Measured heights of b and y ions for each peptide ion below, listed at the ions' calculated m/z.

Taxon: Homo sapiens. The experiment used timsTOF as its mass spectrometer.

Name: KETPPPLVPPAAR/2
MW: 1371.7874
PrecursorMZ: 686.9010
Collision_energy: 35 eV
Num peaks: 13
258.14 554 b2
359.19 908 b3
414.25 772 y4
511.30 563 y5
553.30 972 b5
610.37 209 y6
723.45 390 y7
820.50 436 y8
862.50 999 b8
917.56 745 y9
1014.61 944 y10
1115.66 91 y11
1244.70 100 y12

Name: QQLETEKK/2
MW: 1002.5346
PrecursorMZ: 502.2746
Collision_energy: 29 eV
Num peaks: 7
275.21 999 y2
404.25 732 y3
505.30 458 y4
634.34 534 y5
747.42 297 y6
857.44 442 b7
875.48 412 y7

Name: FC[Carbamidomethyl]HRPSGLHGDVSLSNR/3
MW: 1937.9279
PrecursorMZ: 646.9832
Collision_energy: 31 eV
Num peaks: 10
395.71 999 y7^2
445.17 524 b3
576.31 225 y5
669.84 541 y13^2
675.38 591 y6
782.38 691 b14^2
790.41 616 y7
816.42 433 y15^2
847.43 633 y8
1154.59 475 y11

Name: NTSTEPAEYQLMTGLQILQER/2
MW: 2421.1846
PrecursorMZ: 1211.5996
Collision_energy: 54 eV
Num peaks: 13
404.18 118 b4
432.22 583 y3
533.22 343 b5
545.30 999 y4
658.39 98 y5
786.45 348 y6
830.35 436 b8
899.53 132 y7
956.55 304 y8
1057.60 353 y9
1121.47 407 b10
1188.64 358 y10
1429.78 255 y12

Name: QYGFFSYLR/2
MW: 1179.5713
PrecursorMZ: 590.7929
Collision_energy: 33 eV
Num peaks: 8
288.20 294 y2
349.15 325 b3
451.27 276 y3
538.30 380 y4
685.37 999 y5
832.44 61 y6
889.46 533 y7
1052.52 337 y8

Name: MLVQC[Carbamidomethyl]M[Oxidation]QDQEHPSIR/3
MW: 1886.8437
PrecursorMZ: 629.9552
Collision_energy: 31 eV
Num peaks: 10
472.29 999 y4
609.35 596 y5
708.79 596 b11^2
708.80 519 y11^2
738.39 596 y6
772.83 970 y12^2
779.32 615 b6
822.37 826 y13^2
866.45 547 y7
981.47 442 y8

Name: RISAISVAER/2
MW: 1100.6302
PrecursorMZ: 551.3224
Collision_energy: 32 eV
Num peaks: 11
304.16 622 y2
474.27 999 y4
541.35 679 b5
561.30 801 y5
628.38 434 b6
727.45 236 b7
745.42 481 y7
798.48 405 b8
832.45 339 y8
927.53 462 b9
945.54 848 y9

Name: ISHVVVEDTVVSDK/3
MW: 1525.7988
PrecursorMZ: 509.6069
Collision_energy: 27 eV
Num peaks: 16
262.14 320 y2
349.17 527 y3
437.25 223 b4
448.24 293 y4
536.32 380 b5
547.31 999 y5
633.34 310 b12^2
635.39 803 b6
648.36 233 y6
763.38 353 y7
764.43 310 b7
879.46 413 b8
892.43 369 y8
980.50 277 b9
991.49 250 y9
1090.56 266 y10

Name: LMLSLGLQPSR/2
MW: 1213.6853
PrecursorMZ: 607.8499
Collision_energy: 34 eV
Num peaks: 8
358.22 143 b3
359.20 619 y3
487.26 285 y4
657.37 892 y6
770.45 155 y7
857.48 999 y8
970.57 999 y9
1101.61 285 y10

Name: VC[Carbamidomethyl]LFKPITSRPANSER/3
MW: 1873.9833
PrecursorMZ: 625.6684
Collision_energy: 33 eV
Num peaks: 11
260.11 494 b2
373.19 577 b3
505.24 292 y4
509.26 119 y9^2
614.33 999 y11^2
673.33 213 y6
678.37 782 y12^2
751.91 335 y13^2
808.45 519 y14^2
850.94 292 b15^2
888.46 36 y15^2

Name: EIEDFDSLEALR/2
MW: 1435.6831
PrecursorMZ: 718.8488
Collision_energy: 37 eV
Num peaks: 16
243.13 108 b2
288.20 129 y2
359.24 118 y3
372.18 152 b3
487.20 225 b4
488.28 152 y4
601.37 271 y5
634.27 84 b5
688.40 999 y6
749.30 116 b6
803.43 582 y7
836.33 79 b7
950.49 424 y8
1065.52 240 y9
1078.46 41 b9
1194.56 265 y10

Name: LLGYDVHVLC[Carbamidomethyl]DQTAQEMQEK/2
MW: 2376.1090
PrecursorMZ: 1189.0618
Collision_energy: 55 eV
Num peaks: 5
535.25 349 y4
792.36 254 y6
798.41 999 b7
897.48 833 b8
1010.57 380 b9

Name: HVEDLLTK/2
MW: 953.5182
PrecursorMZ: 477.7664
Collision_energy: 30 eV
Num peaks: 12
237.13 177 b2
248.16 328 y2
361.24 429 y3
366.18 321 b3
474.33 339 y4
481.20 689 b4
589.36 173 y5
594.29 999 b5
707.37 310 b6
718.40 357 y6
808.42 151 b7
817.47 411 y7